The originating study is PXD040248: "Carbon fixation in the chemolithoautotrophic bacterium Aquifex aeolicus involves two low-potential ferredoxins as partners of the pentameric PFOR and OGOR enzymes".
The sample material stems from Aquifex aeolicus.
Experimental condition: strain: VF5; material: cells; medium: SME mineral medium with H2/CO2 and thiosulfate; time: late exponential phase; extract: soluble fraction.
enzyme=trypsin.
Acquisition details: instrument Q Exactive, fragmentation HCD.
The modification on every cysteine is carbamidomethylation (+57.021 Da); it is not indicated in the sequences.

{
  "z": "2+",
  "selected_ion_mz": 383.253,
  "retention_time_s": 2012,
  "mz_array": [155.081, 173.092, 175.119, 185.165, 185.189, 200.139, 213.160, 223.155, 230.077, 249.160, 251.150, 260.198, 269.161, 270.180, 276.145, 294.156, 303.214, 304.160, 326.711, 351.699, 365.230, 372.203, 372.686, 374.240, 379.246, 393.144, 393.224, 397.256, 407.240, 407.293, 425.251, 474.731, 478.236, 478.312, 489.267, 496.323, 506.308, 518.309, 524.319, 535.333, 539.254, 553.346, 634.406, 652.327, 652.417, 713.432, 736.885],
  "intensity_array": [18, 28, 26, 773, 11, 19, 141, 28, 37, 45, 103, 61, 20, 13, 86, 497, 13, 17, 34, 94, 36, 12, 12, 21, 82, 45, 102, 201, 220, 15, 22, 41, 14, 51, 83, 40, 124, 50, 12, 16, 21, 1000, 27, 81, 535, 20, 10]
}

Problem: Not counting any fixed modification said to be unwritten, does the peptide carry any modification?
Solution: No, none.

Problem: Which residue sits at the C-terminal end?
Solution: The residue is lysine (K).

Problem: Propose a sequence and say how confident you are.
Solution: IVGVHLK
Conf.: 99%

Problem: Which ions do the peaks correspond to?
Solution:
| m/z | ion |
|---|---|
| 260.20 | y2 |
| 397.26 | y3 |
| 496.32 | y4 |
| 553.35 | y5 |
| 652.42 | y6 |
| 326.71 | y6²⁺ |
| 213.16 | b2 |
| 270.18 | b3 |
| 506.31 | b5 |
| 379.25 | y3-H2O |
| 478.31 | y4-H2O |
| 185.17 | a2 |
| 223.16 | int. HL-CO |
| 251.15 | int. HL |
| 294.16 | int. GVH |
| 393.22 | int. VGVH |
| 407.24 | int. GVHL |